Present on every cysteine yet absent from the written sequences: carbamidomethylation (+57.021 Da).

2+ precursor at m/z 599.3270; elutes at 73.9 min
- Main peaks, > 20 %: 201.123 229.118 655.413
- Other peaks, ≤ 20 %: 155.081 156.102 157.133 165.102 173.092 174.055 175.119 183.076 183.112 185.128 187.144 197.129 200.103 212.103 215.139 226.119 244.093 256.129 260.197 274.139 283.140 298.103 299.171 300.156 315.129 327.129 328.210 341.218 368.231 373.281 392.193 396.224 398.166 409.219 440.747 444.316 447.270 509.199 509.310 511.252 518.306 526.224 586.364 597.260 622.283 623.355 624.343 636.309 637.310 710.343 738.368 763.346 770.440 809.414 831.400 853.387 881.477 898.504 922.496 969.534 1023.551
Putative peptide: DIAQDPNAILK [0.99]
Modifications: none
Chemical formula: C52H88N14O18
Precursor error: -0.5 ppm
Bonds covered: 7 of 10
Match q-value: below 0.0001
Protein match: Methyltransferase-like protein (SPO3260, Q5LNE5)
Residues: 148-158
Organism: Ruegeria pomeroyi
Ion assignments: 260.197: y2, 373.281: y3, 444.316: y4, 655.413: y6, 328.210: y6²⁺, 770.440: y7, 898.504: y8, 969.534: y9, 229.118: b2, 300.156: b3, 881.477: y8-NH3, 440.747: y8-H2O²⁺, 622.283: b6-H2O, 201.123: a2, 157.133: int(IA-CO), 185.128: int(IA), 200.103: int(AQ), 212.103: int(PN), 244.093: int(QD), 283.140: int(PNA), 299.171: int(NAI), 315.129: int(AQD), 327.129: int(DPN), 396.224: int(PNAI), 398.166: int(DPNA), 509.310: int(PNAIL)
Probable co-eluting peptide: TATIADTIYAR (2+, m/z 598.32): 173.092: b2, 175.119: y1, 274.139: b3, 409.219: y3, 809.414: y7, 922.496: y8, 1023.551: y9

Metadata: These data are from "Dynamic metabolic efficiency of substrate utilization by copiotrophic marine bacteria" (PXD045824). The study's record names Alteromonas macleodii and Ruegeria pomeroyi DSS-3. Sample conditions: strain: DSS-3; material: cells; medium: acetate. Proteins were subjected to digestion with trypsin. Acquisition was done on Orbitrap Fusion.